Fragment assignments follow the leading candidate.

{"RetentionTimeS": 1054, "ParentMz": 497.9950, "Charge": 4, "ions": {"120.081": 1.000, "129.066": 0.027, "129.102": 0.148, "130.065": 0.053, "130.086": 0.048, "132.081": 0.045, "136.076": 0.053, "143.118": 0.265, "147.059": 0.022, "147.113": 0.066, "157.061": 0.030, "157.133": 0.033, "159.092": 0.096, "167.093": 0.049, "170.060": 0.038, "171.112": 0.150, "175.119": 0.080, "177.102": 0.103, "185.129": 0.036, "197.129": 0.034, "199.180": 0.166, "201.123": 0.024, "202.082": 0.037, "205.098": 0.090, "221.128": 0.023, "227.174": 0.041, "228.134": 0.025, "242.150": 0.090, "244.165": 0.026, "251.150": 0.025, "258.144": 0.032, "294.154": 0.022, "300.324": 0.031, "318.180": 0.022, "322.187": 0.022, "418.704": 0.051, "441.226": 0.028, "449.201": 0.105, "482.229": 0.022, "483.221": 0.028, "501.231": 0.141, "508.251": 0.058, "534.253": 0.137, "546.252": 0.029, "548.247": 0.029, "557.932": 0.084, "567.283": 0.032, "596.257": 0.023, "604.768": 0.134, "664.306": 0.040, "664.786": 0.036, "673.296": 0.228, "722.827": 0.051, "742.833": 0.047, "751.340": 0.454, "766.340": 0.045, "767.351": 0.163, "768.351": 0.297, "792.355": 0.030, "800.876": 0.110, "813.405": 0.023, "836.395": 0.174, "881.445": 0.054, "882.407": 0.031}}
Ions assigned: {"120.081": "F immonium", "143.118": "internal GL-CO", "157.133": "internal LA-CO", "171.112": "internal GL", "175.119": "y1", "177.102": "a2", "185.129": "internal LA", "205.098": "b2", "228.134": "internal AVG", "242.150": "internal GLA", "294.154": "internal GVH", "318.180": "b3", "322.187": "y2", "418.704": "y6++", "449.201": "y10+++", "482.229": "y11+++", "483.221": "y7++", "501.231": "y12+++", "508.251": "y3", "534.253": "y13+++", "557.932": "y14+++", "596.257": "y9-NH3++", "604.768": "y9++", "664.786": "y10-NH3++", "673.296": "y10++", "722.827": "y11++", "742.833": "y12-NH3++", "751.340": "y12++", "792.355": "y13-NH3++", "800.876": "y13++", "836.395": "y6"}
Best hit: FGLAVGVHNEEGRDE[Carbamidomethyl]FR
Estimated confidence: likely, 70%
Next best: FGLAVGVHNEEGRD[Carbamidomethyl]EFR - long shot, 10%; FGLAVGVHNEE[Carbamidomethyl]GRDEFR - long shot, 5%
The doubt is over which residue is modified.

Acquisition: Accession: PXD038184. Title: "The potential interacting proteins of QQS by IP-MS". Sample source (organism): Arabidopsis thaliana. Conditions of this sample: material: anthers; time: flower stage 12-15; extract: immunoprecipitate. The protein sample was treated with trypsin for digestion. How were the spectra acquired? On LTQ, using HCD.